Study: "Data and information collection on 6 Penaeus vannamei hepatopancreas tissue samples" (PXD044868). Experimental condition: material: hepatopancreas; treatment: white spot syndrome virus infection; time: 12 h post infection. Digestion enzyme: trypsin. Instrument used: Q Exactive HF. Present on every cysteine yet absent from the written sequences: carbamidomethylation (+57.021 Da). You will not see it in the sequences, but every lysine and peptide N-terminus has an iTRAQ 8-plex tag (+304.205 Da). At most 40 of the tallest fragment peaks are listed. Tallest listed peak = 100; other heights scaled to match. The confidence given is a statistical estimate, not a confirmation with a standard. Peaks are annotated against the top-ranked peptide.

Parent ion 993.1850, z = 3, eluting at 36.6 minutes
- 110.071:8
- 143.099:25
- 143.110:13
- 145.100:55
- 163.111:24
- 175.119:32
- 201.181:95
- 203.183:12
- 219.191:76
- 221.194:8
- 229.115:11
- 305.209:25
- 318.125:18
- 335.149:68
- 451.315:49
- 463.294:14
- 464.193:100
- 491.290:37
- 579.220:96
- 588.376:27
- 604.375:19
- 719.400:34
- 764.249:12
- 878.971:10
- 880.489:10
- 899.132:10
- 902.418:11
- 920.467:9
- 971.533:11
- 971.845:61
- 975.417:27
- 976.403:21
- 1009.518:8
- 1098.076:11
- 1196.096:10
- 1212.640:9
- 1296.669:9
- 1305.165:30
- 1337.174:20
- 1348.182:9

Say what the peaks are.
110.07 = imm(H) | 451.32 = y(1) | 463.29 = a(1) | 491.29 = b(1) | 588.38 = y(2) | 604.38 = b(2) | 719.40 = b(3) | 878.97 = y(9) 2+ | 880.49 = y(4) | 971.85 = prec-CH4SO 3+ | 1009.52 = y(5)

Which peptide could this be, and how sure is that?
WLDM(+15.99)NQLGEKEEYEHK
How sure: 99%
Other contenders: none found

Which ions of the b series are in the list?
b1, b2 and b3.

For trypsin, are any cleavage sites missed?
1 found, after K10.

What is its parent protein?
Heat shock 70 kDa protein cognate 4 (C7M84_020402, A0A423SC79), residues 593 to 608 (not unique: other genes encoding it, 1).